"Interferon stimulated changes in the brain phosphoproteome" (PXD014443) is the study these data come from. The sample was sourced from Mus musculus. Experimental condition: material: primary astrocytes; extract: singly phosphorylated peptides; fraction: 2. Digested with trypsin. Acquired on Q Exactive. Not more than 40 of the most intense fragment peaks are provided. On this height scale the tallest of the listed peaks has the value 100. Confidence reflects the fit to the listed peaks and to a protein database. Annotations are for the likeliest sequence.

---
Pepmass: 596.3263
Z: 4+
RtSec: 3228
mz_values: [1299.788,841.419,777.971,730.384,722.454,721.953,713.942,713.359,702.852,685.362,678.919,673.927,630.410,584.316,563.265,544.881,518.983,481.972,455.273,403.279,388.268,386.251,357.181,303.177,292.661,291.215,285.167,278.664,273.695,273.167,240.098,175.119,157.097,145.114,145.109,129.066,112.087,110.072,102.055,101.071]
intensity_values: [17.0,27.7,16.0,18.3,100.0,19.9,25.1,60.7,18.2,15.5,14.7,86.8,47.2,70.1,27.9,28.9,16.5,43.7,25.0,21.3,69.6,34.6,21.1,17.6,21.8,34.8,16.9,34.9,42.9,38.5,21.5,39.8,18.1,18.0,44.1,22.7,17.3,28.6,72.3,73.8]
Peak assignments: {"imm. Q": 101.071, "imm. E": 102.055, "tag ion": 145.109, "int. GV": 157.097, "b1": 273.167, "y1": 291.215, "b2": 386.251, "y2": 388.268, "b3-H3PO4": 455.273, "y10+++": 481.972, "y6++": 544.881, "b4-H3PO4": 584.316, "y8++": 630.410, "y9++": 673.927, "b5-H3PO4": 713.359, "y10-NH3++": 713.942, "y10++": 722.454, "y11-NH3++": 777.971, "b6-H3PO4": 841.419}
Candidate peptides:
- [iTRAQ4plex]-QLS[Phospho]EEQPSGNGVK[iTRAQ4plex]K[iTRAQ4plex]PK[iTRAQ4plex]	0.99
Elemental formula: C89[13C]12H173N26[15N]4O33P
Calculated mass: 2381.2803 Da
Mass error: -1.8 ppm
Share of listed intensity explained: 66%
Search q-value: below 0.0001
Organism: Mus musculus
Measured neutral mass: 2381.276 Da